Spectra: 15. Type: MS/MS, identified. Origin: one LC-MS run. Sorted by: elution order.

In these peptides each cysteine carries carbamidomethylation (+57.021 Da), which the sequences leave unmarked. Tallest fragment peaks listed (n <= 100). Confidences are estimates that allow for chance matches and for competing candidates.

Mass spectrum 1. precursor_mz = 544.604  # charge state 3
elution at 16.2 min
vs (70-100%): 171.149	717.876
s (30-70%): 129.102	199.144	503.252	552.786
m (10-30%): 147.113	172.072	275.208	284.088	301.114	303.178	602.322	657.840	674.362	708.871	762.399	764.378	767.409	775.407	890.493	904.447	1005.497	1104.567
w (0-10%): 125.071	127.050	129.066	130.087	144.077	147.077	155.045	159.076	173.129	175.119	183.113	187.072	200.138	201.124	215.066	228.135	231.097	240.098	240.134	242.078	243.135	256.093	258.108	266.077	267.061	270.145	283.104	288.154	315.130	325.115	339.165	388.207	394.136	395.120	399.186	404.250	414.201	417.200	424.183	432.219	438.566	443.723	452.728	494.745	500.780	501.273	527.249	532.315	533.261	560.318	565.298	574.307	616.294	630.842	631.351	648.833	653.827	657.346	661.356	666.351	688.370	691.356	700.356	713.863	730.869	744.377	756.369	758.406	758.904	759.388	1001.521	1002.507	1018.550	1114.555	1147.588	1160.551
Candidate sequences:
* NGEQVVTESQKEQR - 99%
Mods: none; Cleavages seen: 13 of 13; Protein: Isoform 2 of Peripherin (PRPH, P41219-2)
Identified fragments: a2 (144.077); b2-NH3 (155.045); b2 (172.072); y1 (175.119); b3-H2O (283.104); b3-NH3 (284.088); b3 (301.114); y2 (303.178); internal GEQ (315.130); y6++ (388.207); internal GEQV (414.201); internal VTES (417.200); y3 (432.219); y7-H2O++ (443.723); y7++ (452.728); y8++ (503.252); y9++ (552.786); y4 (560.318); y10++ (602.322); y11-H2O++ (657.346); y11-NH3++ (657.840); y11++ (666.351); y5 (688.370); y12++ (730.869); y13++ (759.388); y6 (775.407); y7 (904.447); y8 (1005.497); y9 (1104.567)

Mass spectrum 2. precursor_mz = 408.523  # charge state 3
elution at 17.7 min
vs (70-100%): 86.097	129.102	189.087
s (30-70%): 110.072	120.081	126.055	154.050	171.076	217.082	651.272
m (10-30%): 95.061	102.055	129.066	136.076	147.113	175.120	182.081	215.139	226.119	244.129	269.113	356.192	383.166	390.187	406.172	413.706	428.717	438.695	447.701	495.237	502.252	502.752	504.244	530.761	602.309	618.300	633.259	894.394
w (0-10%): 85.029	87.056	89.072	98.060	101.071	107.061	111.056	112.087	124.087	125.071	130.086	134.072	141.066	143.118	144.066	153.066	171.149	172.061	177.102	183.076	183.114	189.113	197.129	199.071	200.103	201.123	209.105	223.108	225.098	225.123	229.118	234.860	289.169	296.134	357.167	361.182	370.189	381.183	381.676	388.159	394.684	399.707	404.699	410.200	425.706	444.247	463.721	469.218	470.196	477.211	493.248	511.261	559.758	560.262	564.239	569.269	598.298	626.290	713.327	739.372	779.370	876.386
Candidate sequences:
* SELDKSSAHSY - 99%
Mods: none; Cleavages seen: 9 of 10; Protein: Peripherin (PRPH, P41219)
Identified fragments: Imm-L/I (86.097); Imm-E (102.055); Imm-H (110.072); Imm-Y (136.076); y1 (182.081); a2 (189.087); b2-H2O (199.071); internal LD-CO (201.123); internal AH (209.105); b2 (217.082); internal HS (225.098); internal LD (229.118); internal DK (244.129); y2 (269.113); internal SAH (296.134); y7-H2O++ (381.183); y7-NH3++ (381.676); internal SSAH (383.166); y3-H2O (388.159); y7++ (390.187); y3 (406.172); y8-H2O++ (438.695); internal LDKS (444.247); y8++ (447.701); b9-H2O++ (469.218); y4 (477.211); y9-H2O++ (495.237); y9++ (504.244); y10-H2O++ (559.758); y10-H2O++ isotope (560.262); y5 (564.239); y6-H2O (633.259); y6 (651.272); y7 (779.370); y8-H2O (876.386); y8 (894.394)

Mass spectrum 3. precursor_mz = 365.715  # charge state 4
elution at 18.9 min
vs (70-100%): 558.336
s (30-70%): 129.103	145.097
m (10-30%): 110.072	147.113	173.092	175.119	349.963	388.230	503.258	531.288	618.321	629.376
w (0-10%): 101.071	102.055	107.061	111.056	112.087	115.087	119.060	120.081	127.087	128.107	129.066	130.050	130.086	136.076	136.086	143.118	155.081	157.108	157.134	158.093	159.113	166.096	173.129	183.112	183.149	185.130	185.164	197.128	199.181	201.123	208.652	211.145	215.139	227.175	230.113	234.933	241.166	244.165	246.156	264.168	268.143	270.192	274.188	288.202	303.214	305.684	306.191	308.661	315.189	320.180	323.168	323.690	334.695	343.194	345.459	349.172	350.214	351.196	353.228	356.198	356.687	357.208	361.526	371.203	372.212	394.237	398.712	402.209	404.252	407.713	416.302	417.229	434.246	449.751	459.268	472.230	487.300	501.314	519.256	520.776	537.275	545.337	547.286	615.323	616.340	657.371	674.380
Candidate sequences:
* RLAGQFLEELRK - 90%
Mods: none; Cleavages seen: 7 of 11; Protein: Isoform 13 of Myelin-oligodendrocyte glycoprotein (MOG, Q16653-13)
Identified fragments: Imm-Q (101.071); Imm-E (102.055); Imm-R-NH3 (112.087); Imm-F (120.081); b2-NH3++ (127.087); y1-H2O (129.103); y1-NH3 (130.086); y1 (147.113); y3++ (208.652); y4-H2O++ (264.168); b2 (270.192); y2 (303.214); y6++ (394.237); y3 (416.302); y4 (545.337); b11++ (657.371); y5 (674.380)

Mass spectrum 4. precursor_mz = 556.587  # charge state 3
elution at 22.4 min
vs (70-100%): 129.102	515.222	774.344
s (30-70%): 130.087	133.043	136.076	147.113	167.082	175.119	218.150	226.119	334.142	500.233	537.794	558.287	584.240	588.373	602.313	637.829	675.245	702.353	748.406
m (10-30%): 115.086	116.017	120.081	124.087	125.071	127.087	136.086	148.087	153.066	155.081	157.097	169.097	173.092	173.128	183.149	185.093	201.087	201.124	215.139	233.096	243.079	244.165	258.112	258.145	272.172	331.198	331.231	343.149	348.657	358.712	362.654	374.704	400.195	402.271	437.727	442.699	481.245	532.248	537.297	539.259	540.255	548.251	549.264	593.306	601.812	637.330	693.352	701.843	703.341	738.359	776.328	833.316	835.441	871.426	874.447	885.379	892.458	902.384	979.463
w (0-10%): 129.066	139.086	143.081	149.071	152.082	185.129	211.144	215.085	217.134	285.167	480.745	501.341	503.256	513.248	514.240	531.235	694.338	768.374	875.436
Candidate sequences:
* RQDDCTGSCSVALAK - 99%
Mods: only the fixed ones; Cleavages seen: 13 of 14; Protein: Ankyrin-2 (ANK2, Q01484)
Identified fragments: y1-H2O (129.102); y1-NH3 (130.087); Imm-C(cam) (133.043); y1 (147.113); y2-NH3 (201.124); y2 (218.150); b4++ (258.112); internal SVA (258.145); b2 (285.167); y3 (331.231); y7++ (374.704); b3 (400.195); y4 (402.271); y9-H2O++ (437.727); y5 (501.341); b4 (515.222); y6 (588.373); b5 (675.245); y7 (748.406); b7 (833.316); y8 (835.441); y9-H2O (874.447); y9-NH3 (875.436); y9 (892.458)

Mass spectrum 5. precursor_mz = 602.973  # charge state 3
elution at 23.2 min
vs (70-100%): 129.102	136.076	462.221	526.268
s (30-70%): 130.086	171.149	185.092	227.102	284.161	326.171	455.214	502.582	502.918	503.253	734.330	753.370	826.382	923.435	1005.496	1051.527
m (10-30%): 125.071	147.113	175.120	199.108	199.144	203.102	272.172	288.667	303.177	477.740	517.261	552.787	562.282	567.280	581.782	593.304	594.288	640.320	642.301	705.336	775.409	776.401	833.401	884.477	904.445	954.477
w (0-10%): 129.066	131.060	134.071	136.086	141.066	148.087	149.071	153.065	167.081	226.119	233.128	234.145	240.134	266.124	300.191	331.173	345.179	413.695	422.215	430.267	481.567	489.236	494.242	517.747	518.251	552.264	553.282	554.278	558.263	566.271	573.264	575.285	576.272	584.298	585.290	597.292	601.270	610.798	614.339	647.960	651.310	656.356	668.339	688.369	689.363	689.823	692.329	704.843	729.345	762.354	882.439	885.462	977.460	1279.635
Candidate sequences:
* TTVPEVEPPQDSHSRK - 99%
Mods: none; Cleavages seen: 8 of 15; Protein: Peripherin (PRPH, P41219)
Identified fragments: y1-H2O (129.102); y1-NH3 (130.086); y1 (147.113); b2-H2O (185.092); b2 (203.102); b3-H2O (284.161); internal VPE (326.171); internal PEVE (455.214); y8++ (477.740); y13+++ (502.582); y13+++ isotope (502.918); y13+++ 2nd isotope (503.253); y9-H2O++ (517.261); y9++ (526.268); internal PEVEP (552.264); y10-H2O++ (581.782); p-NH3+++ (597.292); y5 (614.339); y11++ (640.320); y12++ (704.843); y13++ (753.370); y8 (954.477); y9 (1051.527); y11 (1279.635)

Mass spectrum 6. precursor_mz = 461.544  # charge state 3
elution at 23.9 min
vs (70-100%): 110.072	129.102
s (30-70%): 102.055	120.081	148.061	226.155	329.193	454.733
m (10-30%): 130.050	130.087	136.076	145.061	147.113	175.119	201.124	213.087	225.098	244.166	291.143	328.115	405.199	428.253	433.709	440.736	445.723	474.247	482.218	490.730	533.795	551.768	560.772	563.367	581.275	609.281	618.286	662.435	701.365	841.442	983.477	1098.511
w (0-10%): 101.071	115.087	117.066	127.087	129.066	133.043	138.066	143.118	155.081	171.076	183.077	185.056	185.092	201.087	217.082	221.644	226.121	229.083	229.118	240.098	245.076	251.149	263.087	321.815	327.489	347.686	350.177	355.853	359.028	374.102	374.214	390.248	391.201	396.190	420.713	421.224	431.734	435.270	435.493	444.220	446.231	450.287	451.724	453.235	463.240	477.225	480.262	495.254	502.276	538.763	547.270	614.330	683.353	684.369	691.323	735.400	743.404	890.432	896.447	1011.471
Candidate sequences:
* HSEGLREVPDDE - 90%
Mods: none; Cleavages seen: 5 of 11; Protein: MTOR-associated protein MEAK7 (MEAK7, Q6P9B6)
Identified fragments: Imm-E (102.055); Imm-H (110.072); y1-H2O (130.050); y1 (148.061); b2 (225.098); y2-H2O (245.076); y2 (263.087); internal PDD (328.115); b7-H2O++ (396.190); b7++ (405.199); b8-H2O++ (445.723); b8++ (454.733); b10-H2O++ (551.768); b10++ (560.772); b11-H2O++ (609.281); b11++ (618.286); y9-H2O (1011.471)
Probable second peptide in the scan: SGPKPFSAPKPQTSPSPK [z=4] - b2 (145.061); y1 (147.113); y2 (244.166); y4 (428.253); b6 (614.330); b7 (701.365); y8 (841.442)

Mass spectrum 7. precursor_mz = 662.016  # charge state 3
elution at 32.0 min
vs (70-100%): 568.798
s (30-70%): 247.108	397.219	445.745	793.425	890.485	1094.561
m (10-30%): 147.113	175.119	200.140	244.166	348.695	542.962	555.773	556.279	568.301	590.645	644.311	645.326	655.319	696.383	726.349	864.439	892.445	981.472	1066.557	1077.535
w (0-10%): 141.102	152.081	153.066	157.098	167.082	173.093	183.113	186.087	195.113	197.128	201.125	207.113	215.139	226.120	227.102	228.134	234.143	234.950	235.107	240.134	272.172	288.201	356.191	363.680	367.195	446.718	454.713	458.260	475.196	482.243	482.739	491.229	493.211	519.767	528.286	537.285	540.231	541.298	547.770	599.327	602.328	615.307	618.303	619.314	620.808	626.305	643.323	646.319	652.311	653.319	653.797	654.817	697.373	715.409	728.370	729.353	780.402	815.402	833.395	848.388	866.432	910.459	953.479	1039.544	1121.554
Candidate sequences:
* ARPAGSDAPSALPPPAAGQPR - 99%
Mods: none; Cleavages seen: 10 of 20; Protein: Serine/threonine-protein kinase 32C (STK32C, Q86UX6)
Identified fragments: y1 (175.119); internal GQ (186.087); internal PP (195.113); internal QP (226.120); internal PAA (240.134); y2 (272.172); y7++ (348.695); b8++ (363.680); y8++ (397.219); y9++ (445.745); b10-H2O++ (446.718); b11-H2O++ (482.243); y5 (528.286); y6 (599.327); b7 (655.319); y7 (696.383); b8 (726.349); y8 (793.425); y9 (890.485); a11 (953.479); b11 (981.472); a12 (1066.557); b12-NH3 (1077.535); b12 (1094.561)

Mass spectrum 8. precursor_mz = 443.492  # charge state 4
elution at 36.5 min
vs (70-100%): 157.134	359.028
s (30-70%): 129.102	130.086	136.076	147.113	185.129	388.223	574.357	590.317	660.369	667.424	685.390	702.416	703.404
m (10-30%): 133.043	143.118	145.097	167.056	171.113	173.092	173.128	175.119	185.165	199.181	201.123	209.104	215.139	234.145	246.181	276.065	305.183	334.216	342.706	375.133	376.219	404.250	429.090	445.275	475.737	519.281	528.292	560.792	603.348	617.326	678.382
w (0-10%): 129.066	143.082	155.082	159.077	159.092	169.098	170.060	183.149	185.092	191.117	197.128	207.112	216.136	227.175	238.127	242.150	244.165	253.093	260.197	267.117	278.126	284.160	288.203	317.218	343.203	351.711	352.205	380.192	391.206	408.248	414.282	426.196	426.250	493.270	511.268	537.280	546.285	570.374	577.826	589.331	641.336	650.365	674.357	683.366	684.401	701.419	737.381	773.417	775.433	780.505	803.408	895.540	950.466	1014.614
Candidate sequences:
* AHSIQIM[Oxidation]KVEEIAASK - 90%
Mods: oxidation on M7; Cleavages seen: 7 of 15; Protein: Large ribosomal subunit protein eL20 (RPL18A, Q02543)
Identified fragments: y1-H2O (129.102); y1-NH3 (130.086); y1 (147.113); b2 (209.104); y2-H2O (216.136); y2 (234.145); b3-H2O (278.126); y3 (305.183); y4 (376.219); b4-H2O (391.206); b5 (537.280); b6 (650.365); y14-NH3++ (773.417)
Probable second peptide in the scan: TAVCDIPPRGLK [z=3] - b2 (173.092); y2 (260.197); y3 (317.218); y5 (570.374); y6 (667.424); y7 (780.505); y8 (895.540)

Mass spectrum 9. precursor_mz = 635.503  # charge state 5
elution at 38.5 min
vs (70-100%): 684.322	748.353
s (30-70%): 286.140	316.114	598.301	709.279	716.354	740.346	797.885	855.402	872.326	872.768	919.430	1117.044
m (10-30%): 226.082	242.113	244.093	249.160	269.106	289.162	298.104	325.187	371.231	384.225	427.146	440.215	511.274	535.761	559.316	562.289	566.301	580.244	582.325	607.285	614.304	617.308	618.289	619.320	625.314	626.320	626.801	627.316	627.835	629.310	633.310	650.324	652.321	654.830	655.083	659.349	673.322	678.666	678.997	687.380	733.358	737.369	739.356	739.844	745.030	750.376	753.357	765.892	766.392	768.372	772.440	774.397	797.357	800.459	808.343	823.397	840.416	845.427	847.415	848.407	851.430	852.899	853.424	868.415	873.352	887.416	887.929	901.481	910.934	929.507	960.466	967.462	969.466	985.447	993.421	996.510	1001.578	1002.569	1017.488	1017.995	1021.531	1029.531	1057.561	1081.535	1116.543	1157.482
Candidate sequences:
* [Acetyl]-SGEENPASKPTPVQDVQGDGRWM[Oxidation]SLHHR - 90%
Mods: acetylation on the N-terminus and oxidation on M23; Cleavages seen: 9 of 27; Protein: Platelet-activating factor acetylhydrolase IB subunit alpha1 (PAFAH1B3, Q15102)
Identified fragments: b3-H2O (298.104); b3 (316.114); internal PVQ (325.187); internal PASK (384.225); b4-H2O (427.146); internal PVQD (440.215); y9-CH4SO++ (566.301); internal PASKPT (582.325); y9++ (598.301); y11-CH4SO++ (652.321); y17+++ (678.666); y17+++ isotope (678.997); y11++ (684.322); b7-H2O (709.279); y12-CH4SO++ (716.354); y12-H2O++ (739.356); y12-NH3++ (739.844); y12-NH3++ isotope (740.346); y12++ (748.353); y13-CH4SO++ (765.892); y13-CH4SO++ isotope (766.392); y13++ (797.885); y14-CH4SO++ (823.397); y14++ (855.402); y15++ (919.430); y17++ (1017.488); y17++ isotope (1017.995); y19++ (1116.543); y19++ isotope (1117.044)
Probable second peptide in the scan: LGDLYEEEM[Oxidation]R [z=2] - b3 (286.140); b5 (562.289); y4 (580.244); y9 (1157.482)

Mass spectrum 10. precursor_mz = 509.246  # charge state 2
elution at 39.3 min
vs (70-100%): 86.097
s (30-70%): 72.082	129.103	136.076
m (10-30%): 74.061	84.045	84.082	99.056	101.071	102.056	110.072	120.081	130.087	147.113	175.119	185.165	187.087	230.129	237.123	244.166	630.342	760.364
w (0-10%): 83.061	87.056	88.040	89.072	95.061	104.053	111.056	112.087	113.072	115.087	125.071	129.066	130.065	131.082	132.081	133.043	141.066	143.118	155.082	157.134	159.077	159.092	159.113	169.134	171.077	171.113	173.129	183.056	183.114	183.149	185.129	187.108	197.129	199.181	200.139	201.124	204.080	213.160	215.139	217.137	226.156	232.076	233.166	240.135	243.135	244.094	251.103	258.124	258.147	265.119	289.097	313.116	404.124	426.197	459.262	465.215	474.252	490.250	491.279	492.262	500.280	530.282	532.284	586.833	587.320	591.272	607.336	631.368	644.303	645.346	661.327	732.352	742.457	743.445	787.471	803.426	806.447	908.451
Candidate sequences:
* AWDQCIPK - 85%
* another sequence or form - 15%
Mods: only the fixed ones; Cleavages seen: 4 of 7
Identified fragments: Imm-Q-NH3 (84.045); Imm-K-NH3 (84.082); Imm-L/I (86.097); Imm-D (88.040); Imm-Q (101.071); y1-H2O (129.103); y1-NH3 (130.087); Imm-C(cam) (133.043); y1 (147.113); Imm-W (159.092); y2-H2O (226.156); a2 (230.129); y2 (244.166); b2 (258.124); internal DQC (404.124); y7-NH3++ (465.215); y5 (645.346); y6 (760.364)

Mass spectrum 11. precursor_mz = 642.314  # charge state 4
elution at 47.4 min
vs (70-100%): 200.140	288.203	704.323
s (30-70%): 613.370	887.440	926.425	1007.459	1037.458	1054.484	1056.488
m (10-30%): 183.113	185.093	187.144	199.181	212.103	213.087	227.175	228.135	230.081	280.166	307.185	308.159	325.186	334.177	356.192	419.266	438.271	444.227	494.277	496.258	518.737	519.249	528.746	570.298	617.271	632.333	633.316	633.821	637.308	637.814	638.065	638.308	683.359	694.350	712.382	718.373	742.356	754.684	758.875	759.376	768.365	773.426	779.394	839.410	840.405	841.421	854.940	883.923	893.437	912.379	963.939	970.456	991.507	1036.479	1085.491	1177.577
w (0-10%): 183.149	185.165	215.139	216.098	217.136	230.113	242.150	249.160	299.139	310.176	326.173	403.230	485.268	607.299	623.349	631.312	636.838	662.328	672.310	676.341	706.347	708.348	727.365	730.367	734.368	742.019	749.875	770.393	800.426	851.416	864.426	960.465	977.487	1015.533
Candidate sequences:
* QTILPSCSYEDKEKPNCLDLR - 99%
Mods: only the fixed ones; Cleavages seen: 15 of 20
Identified fragments: b2-H2O (212.103); b2-NH3 (213.087); b2 (230.113); y2 (288.203); b3-H2O (325.186); b3-NH3 (326.173); y3 (403.230); b4-H2O (438.271); y7++ (444.227); b6-NH3 (623.349); y10++ (636.838); p-H2O++++ (637.814); p-NH3++++ (638.065); y5 (676.341); y11++ (694.350); y17+++ (704.323); y18+++ (742.019); y18+++ isotope (742.356); y12-H2O++ (749.875); y12++ (758.875); y12++ isotope (759.376); b14++ (840.405); y14++ (883.923); b8 (887.440); y15++ (963.939); y16++ (1007.459); y8 (1015.533)

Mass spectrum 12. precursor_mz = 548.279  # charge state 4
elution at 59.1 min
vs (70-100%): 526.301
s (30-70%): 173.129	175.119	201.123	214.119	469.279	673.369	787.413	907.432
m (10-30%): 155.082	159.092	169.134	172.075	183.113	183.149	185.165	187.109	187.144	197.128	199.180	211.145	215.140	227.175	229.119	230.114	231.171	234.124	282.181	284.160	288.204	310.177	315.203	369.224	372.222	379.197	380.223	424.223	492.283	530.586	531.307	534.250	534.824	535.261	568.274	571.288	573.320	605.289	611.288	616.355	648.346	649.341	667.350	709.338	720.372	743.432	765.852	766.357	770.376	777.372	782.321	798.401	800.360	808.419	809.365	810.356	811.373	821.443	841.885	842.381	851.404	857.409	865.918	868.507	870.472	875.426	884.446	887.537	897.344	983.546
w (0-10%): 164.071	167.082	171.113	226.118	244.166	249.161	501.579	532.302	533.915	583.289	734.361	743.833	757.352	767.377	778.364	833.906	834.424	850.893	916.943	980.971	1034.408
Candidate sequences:
* TM[Oxidation]DRFDDHKGPTISLTQIV - 90%
Mods: oxidation on M2; Cleavages seen: 8 of 18; Protein: V-type proton ATPase subunit S1 (ATP6AP1, Q15904)
Identified fragments: y2 (231.171); b16+++ (611.288); b13-NH3++ (757.352); b13++ (765.852); b13++ isotope (766.357); b6 (782.321); b14-H2O++ (800.360); b14++ (809.365); b15-NH3++ (857.409); b15++ (865.918); b7 (897.344); b16-H2O++ (907.432); b8 (1034.408)

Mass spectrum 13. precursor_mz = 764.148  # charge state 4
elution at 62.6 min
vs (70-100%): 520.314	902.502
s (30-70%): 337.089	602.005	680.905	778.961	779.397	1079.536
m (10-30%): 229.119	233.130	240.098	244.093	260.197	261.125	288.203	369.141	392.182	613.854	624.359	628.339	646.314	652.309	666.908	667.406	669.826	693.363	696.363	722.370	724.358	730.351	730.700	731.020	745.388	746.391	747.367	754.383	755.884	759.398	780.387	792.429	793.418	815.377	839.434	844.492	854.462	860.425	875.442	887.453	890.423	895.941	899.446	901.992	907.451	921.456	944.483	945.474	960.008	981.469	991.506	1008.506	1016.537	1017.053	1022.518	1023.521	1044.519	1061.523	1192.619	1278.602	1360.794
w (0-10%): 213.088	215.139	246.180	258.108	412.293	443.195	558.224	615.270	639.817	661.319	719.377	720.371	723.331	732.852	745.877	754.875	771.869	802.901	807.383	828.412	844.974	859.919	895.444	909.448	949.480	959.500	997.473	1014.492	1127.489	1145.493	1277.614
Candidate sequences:
* KALVVTIQEAHGLPVMDDQTQGSDPYIK - 90%
Mods: none; Cleavages seen: 13 of 27
Identified fragments: y2 (260.197); b4 (412.293); internal PVMD (443.195); y4 (520.314); internal PVMDD (558.224); b12++ (624.359); b13++ (680.905); y6 (722.370); b15++ (778.961); y7 (779.397); b16++ (844.492); y8-NH3 (890.423); b17++ (901.992); y8 (907.451); b18++ (959.500); b18++ isotope (960.008); y9 (1008.506); b19++ (1023.521); b13 (1360.794)

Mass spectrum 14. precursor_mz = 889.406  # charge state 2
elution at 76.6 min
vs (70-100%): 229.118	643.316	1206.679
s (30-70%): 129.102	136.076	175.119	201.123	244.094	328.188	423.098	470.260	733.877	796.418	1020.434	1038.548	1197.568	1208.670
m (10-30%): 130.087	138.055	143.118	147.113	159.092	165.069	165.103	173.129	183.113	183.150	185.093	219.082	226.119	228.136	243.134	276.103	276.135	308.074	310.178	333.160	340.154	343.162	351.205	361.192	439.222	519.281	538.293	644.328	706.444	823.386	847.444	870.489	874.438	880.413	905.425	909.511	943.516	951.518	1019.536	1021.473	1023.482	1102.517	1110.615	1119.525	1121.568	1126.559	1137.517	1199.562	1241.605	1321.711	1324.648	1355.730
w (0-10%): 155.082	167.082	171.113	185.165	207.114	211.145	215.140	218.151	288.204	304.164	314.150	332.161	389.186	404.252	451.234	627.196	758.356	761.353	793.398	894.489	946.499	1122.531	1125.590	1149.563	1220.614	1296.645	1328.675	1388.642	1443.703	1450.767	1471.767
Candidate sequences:
* M[Oxidation]CDFGISGYLVDSVAK - 90%
Mods: oxidation on M1; Cleavages seen: 11 of 15
Identified fragments: y1-H2O (129.102); y1-NH3 (130.087); Imm-Y (136.076); y1 (147.113); y2-NH3 (201.123); y2 (218.151); b2 (308.074); y4 (404.252); b3 (423.098); y5 (519.281); b5 (627.196); p-H2O++ (880.413); y8 (894.489); y9 (951.518); y10 (1038.548); y12 (1208.670); y13 (1355.730)
Probable second peptide in the scan: DLVQDPSLLGGTISAYK [z=2] - b2 (229.118); y2 (310.178); b3 (328.188); y8 (796.418); y9 (909.511); y12 (1206.679); y13 (1321.711)

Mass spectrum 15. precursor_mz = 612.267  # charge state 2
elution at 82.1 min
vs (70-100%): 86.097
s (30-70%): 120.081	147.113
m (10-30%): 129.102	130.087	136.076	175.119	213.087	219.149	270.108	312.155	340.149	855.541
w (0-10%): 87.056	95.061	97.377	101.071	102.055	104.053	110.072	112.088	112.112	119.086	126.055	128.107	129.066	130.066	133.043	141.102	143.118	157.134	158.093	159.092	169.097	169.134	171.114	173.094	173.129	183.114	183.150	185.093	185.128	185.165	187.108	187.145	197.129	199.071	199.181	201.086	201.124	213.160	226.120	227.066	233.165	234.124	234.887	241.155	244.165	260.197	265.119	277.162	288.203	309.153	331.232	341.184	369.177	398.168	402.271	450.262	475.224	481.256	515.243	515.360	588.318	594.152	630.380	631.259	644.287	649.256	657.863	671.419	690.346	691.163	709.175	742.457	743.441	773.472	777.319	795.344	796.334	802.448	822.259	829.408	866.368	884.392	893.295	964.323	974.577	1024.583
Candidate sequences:
* [Gln->pyro-Glu]-QDFEDQM[Oxidation]ALK - 90%
Mods: cyclisation to pyroglutamate on the N-terminus and oxidation on M7; Cleavages seen: 4 of 9; Protein: Meiosis-specific nuclear structural protein 1 (Mns1, Q61884)
Identified fragments: Imm-L/I (86.097); Imm-Q (101.071); Imm-E (102.055); Imm-M (104.053); Imm-F (120.081); y1-H2O (129.102); y1-NH3 (130.087); y1 (147.113); a2 (199.071); b2 (227.066); y2 (260.197); y3 (331.232); b7 (893.295); b8 (964.323)

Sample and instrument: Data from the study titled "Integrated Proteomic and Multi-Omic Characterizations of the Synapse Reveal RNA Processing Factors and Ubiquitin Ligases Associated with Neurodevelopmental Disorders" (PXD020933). The study's record names Homo sapiens and Mus musculus. The study maps the composition of the excitatory synapse by proteomics of postsynaptic density (PSD) preparations from human iPSC-derived induced neurons and third-trimester fetal human cortex. It also maps the interactors of the neurodevelopmental disorder proteins CUL3 and DDX3X by immunoprecipitation from adult mouse cortex, with IgG as control. enzyme=trypsin. Instrument: Q Exactive (fragmentation by HCD).